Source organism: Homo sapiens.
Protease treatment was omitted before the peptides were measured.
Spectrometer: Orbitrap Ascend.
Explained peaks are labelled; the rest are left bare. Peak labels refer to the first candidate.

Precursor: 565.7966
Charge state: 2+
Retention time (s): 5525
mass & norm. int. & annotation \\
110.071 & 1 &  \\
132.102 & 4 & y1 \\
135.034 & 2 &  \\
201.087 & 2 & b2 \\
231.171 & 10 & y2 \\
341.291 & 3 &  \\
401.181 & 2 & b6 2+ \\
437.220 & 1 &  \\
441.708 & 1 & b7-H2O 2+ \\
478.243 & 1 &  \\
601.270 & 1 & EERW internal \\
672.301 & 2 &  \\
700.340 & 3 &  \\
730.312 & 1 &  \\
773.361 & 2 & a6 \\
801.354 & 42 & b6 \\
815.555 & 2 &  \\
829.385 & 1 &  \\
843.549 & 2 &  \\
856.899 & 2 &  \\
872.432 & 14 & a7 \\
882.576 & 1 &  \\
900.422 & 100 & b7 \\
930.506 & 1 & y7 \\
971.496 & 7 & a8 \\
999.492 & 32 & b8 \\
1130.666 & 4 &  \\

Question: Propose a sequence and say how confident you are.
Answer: AEERWEVVL
ID confidence: secure, 99%
Also possible: none close

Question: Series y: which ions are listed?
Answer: y1, y2 and y7.